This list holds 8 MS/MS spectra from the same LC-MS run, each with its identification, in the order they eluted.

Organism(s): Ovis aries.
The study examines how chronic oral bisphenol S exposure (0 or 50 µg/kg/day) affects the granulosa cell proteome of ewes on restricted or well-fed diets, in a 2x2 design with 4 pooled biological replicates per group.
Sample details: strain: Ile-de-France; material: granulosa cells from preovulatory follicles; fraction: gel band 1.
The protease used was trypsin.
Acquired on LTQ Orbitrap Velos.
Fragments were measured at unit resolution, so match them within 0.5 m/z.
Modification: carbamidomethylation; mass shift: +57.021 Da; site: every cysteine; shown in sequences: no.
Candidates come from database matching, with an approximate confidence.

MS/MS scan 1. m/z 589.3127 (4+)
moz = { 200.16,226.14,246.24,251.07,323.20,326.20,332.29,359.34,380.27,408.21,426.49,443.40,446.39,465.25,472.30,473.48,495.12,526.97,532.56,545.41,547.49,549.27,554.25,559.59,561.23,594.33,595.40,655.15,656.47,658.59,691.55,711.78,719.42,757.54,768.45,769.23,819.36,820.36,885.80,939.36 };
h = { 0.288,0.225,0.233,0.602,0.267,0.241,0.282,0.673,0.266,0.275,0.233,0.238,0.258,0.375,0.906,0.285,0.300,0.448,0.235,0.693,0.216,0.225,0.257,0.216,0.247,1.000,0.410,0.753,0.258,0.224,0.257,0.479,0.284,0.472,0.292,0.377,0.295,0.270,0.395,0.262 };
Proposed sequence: HLVDEPQNLIKKNCELFEK, very likely
Precursor neutral mass: 2353.222 Da
Fragment assignments: 251.07 -> b2 | 465.25 -> b4 | 594.33 -> b5 | 595.40 -> b5 isotope | 655.15 -> y10++ | 711.78 -> y11++ | 768.45 -> y12++ | 819.36 -> b7 | 939.36 -> y7

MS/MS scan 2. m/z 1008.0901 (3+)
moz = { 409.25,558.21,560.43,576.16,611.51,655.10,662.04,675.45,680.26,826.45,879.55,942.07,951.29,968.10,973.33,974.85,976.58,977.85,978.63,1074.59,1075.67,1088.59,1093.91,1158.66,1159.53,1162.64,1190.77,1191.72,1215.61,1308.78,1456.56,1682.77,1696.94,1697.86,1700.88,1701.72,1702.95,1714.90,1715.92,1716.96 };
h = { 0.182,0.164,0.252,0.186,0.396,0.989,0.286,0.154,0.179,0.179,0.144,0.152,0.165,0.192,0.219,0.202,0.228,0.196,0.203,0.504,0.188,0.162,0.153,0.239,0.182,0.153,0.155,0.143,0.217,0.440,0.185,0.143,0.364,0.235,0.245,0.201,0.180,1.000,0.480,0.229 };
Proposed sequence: EYEATLEDCCAKEDPHACYATVFDK, very likely
Precursor neutral mass: 3021.248 Da
Fragment assignments: 409.25 -> y3 | 655.10 -> y11++ | 680.26 -> y6 | 826.45 -> y7-NH3 | 951.29 -> b8 | 974.85 -> b16++ | 1074.59 -> y9 | 1075.67 -> y9 isotope | 1093.91 -> y18++ | 1158.66 -> y19++ | 1308.78 -> y11 | 1714.90 -> b14 | 1715.92 -> b14 isotope

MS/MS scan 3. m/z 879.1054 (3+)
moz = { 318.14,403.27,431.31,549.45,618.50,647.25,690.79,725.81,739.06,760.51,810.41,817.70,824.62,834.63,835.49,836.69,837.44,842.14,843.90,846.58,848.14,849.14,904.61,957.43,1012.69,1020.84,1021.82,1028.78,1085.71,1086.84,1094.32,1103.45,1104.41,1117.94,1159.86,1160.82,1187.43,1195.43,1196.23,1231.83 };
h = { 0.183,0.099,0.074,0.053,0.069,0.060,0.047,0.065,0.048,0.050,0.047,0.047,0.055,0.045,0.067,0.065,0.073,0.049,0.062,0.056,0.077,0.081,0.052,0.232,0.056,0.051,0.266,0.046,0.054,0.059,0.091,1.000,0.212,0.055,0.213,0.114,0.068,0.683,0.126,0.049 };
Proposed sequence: VM(+15.99)AIYEGFTVQNEANKYQLSVSK, very likely
Precursor neutral mass: 2634.294 Da
Fragment assignments: 318.14 -> b3 | 403.27 -> y4-NH3 or a4 | 431.31 -> b4 | 690.79 -> y12++ | 824.62 -> y7 | 957.43 -> y17++ | 1012.69 -> y18-H2O++ | 1021.82 -> y18++ | 1094.32 -> y19-H2O++ | 1103.45 -> y19++ | 1159.86 -> y20++ | 1195.43 -> y21++

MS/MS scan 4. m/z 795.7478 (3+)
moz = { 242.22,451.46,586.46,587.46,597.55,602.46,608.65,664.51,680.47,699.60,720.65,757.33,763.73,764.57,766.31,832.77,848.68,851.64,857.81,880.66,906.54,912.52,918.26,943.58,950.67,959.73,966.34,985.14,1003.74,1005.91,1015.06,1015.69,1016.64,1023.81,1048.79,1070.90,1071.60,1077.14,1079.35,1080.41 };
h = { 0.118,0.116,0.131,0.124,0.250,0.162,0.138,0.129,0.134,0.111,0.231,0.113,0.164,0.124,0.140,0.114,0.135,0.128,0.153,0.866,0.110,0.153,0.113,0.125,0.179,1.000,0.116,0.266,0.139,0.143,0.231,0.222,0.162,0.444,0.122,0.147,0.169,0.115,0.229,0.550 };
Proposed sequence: ILLQGTPVAEM(+15.99)AEDAIDGERLK, very likely
Precursor neutral mass: 2384.222 Da
Fragment assignments: 242.22 -> y2-H2O | 451.46 -> y8++ or b4-NH3 | 602.46 -> y5 | 720.65 -> y20+++ | 880.66 -> y16++ | 959.73 -> y18++ | 1023.81 -> y19++ | 1080.41 -> y20++

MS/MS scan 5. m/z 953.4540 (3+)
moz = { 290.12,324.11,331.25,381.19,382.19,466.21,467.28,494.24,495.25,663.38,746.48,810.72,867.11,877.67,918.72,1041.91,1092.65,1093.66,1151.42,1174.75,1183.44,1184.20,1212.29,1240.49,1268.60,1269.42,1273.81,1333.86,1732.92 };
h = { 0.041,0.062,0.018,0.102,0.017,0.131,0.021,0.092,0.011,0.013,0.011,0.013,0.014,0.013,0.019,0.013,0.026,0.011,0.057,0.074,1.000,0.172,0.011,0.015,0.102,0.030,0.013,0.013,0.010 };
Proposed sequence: YCGIPGEYWLGNDKISQLTNM(+15.99)GPTK, very likely
Precursor neutral mass: 2857.340 Da
Fragment assignments: 324.11 -> b2 | 381.19 -> b3 | 382.19 -> b3 isotope | 466.21 -> a4 | 494.24 -> b4 | 495.25 -> b4 isotope | 663.38 -> y6 | 1092.65 -> y10 | 1093.66 -> y10 isotope | 1183.44 -> y21++ | 1268.60 -> a11 or y23++ | 1333.86 -> y12 | 1732.92 -> y16

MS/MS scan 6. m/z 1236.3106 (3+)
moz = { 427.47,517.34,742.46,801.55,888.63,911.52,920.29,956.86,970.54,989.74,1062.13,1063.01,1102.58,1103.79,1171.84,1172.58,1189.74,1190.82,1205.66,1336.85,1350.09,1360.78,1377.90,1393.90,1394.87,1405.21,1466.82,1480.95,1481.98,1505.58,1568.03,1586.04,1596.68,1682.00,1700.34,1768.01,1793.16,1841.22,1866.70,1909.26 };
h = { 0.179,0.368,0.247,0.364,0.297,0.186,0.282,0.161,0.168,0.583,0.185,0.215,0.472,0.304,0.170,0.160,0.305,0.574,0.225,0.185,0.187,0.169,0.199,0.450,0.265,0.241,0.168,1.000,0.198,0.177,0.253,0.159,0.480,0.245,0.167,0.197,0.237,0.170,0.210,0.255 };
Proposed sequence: LQESGPSLVKPSQTLSLTCTVSGFSLTSNAVGWVR, very likely
Precursor neutral mass: 3705.910 Da
Fragment assignments: 517.34 -> y4 | 801.55 -> y7 | 888.63 -> y8 | 911.52 -> b9 | 989.74 -> y9 | 1102.58 -> y10 | 1171.84 -> y11-H2O | 1172.58 -> y11-NH3 | 1189.74 -> y11 | 1205.66 -> b12-H2O | 1336.85 -> y12 | 1393.90 -> y13 | 1394.87 -> y13 isotope | 1480.95 -> y14 | 1481.98 -> y14 isotope | 1841.22 -> y17

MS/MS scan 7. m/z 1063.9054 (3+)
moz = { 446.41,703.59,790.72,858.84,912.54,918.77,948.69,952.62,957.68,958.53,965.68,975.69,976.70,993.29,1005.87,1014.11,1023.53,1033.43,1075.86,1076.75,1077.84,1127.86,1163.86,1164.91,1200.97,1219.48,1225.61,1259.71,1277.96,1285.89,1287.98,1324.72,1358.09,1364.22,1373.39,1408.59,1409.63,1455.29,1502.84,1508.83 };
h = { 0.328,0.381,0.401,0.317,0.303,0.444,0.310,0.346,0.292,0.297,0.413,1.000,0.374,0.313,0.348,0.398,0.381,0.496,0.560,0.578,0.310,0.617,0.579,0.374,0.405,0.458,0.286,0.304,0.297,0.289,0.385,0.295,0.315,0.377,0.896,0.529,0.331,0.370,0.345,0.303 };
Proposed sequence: YFLGRPIEVPLSDDLVVLSTGQSSGLATVR, very likely
Precursor neutral mass: 3188.694 Da
Fragment assignments: 446.41 -> y4 | 703.59 -> y7 | 790.72 -> y8 | 858.84 -> b15++ | 918.77 -> y9 | 957.68 -> b17++ or y10-H2O | 975.69 -> y10 | 1014.11 -> b18++ | 1075.86 -> b9 | 1076.75 -> y11 | 1077.84 -> y11 isotope | 1163.86 -> y12 | 1164.91 -> y12 isotope | 1200.97 -> b22++ | 1285.89 -> b11 | 1287.98 -> b24++ | 1408.59 -> b27++

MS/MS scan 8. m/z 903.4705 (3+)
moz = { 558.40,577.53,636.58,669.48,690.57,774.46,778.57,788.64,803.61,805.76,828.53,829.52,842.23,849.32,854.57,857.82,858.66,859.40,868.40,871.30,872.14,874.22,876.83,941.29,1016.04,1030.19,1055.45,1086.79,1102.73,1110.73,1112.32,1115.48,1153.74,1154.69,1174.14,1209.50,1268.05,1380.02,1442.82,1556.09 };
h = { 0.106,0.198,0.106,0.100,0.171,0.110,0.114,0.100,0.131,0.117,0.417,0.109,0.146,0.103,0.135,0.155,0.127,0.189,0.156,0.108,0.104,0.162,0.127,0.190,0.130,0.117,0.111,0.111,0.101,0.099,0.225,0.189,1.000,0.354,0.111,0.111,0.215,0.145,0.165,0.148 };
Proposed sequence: M(+15.99)VEEIGVELVVLDLPDLPEDQLAR, very likely
Precursor neutral mass: 2707.390 Da
Fragment assignments: 577.53 -> y10++ | 774.46 -> b7 | 778.57 -> b14++ | 788.64 -> y14-H2O++ | 828.53 -> y7 | 829.52 -> y7 isotope | 941.29 -> b17++ | 1102.73 -> y20++ or b20-H2O++ | 1115.48 -> b10 | 1153.74 -> y10 | 1154.69 -> y10 isotope | 1268.05 -> b23++ | 1442.82 -> b13 | 1556.09 -> b14